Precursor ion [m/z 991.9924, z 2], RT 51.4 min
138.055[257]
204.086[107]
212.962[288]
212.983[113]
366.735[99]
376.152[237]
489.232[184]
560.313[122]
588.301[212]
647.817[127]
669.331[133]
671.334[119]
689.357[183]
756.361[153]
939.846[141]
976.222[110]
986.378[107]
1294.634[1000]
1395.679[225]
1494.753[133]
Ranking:
* LPYDVTPEQALSHEEVR - 90%
Theoretical neutral mass: 1981.9745 Da; Mass error: -2.2 ppm; Backbone bonds with an ion: 5 of 16; Protein: Ras GTPase-activating-like protein IQGAP1 (IQGAP1, A0A3Q1MIB0); Measured neutral mass: 1981.970 Da; Residues the ladder does not order: L1-D4, P7-L11, H13-R17
Identified fragments: [(669.331, "y5"), (756.361, "y6"), (1294.634, "y11"), (647.817, "y11^2"), (1395.679, "y12"), (1494.753, "y13"), (489.232, "b4"), (588.301, "b5"), (671.334, "b6-18"), (376.152, "internal PYD")]

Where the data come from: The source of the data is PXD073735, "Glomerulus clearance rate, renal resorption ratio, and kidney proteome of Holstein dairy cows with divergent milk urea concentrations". In terms of species, the sample is from Bos taurus. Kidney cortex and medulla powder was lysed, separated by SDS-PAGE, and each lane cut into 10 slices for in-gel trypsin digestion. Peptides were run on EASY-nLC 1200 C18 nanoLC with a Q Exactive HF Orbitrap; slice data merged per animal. The sample: strain: German Holstein; material: kidney cortex and medulla; medium: total mixed ration, 15% crude protein. Enzyme: trypsin. Mass spectrometer used: Q Exactive HF.